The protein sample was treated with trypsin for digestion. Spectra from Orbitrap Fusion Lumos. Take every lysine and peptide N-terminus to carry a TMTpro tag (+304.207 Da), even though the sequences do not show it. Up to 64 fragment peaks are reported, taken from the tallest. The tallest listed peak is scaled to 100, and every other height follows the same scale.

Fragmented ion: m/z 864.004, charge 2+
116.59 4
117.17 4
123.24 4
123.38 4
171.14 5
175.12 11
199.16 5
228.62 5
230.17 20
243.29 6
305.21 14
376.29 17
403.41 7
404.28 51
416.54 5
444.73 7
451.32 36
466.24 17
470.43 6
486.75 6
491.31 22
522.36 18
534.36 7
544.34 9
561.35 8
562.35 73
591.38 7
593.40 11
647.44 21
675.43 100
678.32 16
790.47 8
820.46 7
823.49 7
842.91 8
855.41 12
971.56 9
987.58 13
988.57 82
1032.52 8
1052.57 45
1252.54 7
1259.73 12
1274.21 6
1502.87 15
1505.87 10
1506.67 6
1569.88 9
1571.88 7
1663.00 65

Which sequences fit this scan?
  VSAIPTNM[Oxidation]AAK [firm, 99%]

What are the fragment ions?
305.21,cleaved tag
376.29,a1
404.28,b1
451.32,y1
491.31,b2
522.36,y2
534.36,a3
544.34,b3-H2O
562.35,b3
593.40,y3
647.44,a4
675.43,b4
790.47,y5-CH4SO
987.58,b7
988.57,y7-CH4SO
1052.57,y7
1259.73,y10-CH4SO

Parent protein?
Zinc finger RNA-binding protein (Zfr, O88532), residues 485 to 495.

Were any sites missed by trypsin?
None present.